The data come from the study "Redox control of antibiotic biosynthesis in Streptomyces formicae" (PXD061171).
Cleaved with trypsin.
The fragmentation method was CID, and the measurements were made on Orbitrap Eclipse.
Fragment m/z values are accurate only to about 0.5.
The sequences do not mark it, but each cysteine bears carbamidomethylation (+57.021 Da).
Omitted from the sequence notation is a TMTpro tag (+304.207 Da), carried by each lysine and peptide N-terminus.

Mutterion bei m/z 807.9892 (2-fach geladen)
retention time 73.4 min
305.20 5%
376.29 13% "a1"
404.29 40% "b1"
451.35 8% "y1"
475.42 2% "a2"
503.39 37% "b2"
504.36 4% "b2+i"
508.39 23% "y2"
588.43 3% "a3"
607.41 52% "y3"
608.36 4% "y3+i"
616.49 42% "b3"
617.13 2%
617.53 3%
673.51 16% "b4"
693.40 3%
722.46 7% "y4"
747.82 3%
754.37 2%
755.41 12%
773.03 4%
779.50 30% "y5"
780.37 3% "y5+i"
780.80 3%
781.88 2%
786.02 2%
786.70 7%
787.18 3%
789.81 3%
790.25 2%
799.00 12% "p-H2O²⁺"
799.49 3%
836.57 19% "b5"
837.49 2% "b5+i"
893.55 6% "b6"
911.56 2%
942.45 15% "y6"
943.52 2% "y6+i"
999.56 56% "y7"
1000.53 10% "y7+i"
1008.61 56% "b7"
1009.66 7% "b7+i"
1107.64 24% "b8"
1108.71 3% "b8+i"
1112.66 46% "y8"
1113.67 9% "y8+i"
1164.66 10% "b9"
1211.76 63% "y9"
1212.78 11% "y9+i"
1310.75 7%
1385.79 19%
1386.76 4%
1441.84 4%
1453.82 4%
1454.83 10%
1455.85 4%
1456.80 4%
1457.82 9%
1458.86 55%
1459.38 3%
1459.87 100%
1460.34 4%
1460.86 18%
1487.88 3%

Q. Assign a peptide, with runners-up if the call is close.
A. VVLGYGDVGK, 99%

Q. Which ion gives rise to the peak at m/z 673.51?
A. The signal at m/z 673.51 corresponds to b4, namely the first 4 residues (VVLG), charge 1+.

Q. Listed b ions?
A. b1, b2, b3, b4, b5, b6, b7, b8 and b9.

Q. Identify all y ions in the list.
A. y1, y2, y3, y4, y5, y6, y7, y8 and y9.